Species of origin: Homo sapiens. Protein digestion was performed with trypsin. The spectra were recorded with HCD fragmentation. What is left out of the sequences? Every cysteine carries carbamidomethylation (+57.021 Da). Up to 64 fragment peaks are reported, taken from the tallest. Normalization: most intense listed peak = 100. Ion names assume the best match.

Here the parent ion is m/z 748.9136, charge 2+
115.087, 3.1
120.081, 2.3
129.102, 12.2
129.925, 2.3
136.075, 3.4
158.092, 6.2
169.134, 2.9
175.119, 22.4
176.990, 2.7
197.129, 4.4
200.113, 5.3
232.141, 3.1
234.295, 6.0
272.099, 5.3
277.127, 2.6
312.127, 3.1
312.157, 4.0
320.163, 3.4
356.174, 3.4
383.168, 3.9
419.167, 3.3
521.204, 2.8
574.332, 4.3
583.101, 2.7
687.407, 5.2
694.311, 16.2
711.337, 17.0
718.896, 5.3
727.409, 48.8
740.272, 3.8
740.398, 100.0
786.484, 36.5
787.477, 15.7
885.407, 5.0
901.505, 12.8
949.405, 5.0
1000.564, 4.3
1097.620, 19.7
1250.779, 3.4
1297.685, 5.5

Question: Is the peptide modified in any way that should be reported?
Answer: The answer is yes: carbamylation on the N-terminus.

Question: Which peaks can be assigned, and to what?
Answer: {"y1-17": 158.092, "internal PV-28": 169.134, "y1": 175.119, "internal PV": 197.129, "b1": 200.113, "y2": 232.141, "b2-17": 312.127, "b6(2+)": 356.174, "b3-17": 383.168, "y5": 574.332, "y6": 687.407, "b6-17": 694.311, "b6": 711.337, "parent-17(2+)": 740.398, "y7": 786.484, "y8": 901.505, "y9": 1000.564, "y10": 1097.620}

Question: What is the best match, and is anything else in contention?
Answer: (carb)-REAPVDVLTQIGR (prob. 0.99)

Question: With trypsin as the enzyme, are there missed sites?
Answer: 1 in total, after R1.

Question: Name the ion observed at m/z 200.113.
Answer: That's b1 at m/z 200.113, in other words the first residue (R), charge 1+.